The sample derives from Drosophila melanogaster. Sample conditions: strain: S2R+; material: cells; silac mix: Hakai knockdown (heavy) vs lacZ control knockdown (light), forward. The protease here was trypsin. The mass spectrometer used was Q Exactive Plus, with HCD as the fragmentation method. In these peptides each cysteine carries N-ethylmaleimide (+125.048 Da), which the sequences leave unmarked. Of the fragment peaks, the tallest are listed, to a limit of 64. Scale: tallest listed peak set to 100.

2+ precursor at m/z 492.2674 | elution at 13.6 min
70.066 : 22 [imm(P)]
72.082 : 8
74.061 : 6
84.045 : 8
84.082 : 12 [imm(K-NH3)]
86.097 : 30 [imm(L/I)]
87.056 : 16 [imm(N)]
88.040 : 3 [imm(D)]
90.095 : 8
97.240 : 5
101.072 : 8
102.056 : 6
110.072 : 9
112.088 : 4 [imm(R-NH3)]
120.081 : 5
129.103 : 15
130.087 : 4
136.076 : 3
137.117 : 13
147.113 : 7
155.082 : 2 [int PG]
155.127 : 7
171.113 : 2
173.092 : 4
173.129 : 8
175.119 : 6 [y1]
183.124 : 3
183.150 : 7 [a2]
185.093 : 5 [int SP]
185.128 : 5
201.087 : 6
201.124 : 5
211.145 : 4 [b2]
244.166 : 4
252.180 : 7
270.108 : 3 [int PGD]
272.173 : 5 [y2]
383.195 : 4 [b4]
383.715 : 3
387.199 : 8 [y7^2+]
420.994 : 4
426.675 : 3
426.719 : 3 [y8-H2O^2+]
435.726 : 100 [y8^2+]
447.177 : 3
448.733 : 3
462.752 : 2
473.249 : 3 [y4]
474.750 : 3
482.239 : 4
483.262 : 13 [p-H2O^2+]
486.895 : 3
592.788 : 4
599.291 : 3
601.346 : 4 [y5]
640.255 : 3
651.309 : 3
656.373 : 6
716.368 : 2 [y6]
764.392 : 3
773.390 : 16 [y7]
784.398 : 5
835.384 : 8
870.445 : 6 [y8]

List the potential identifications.
LPGDKNSPR
Est. probability: 99%

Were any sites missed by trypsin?
1 left uncut: after K5.

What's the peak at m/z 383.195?
The annotation at m/z 383.195 is b4, which stands for the first 4 residues (LPGD), charge 1+.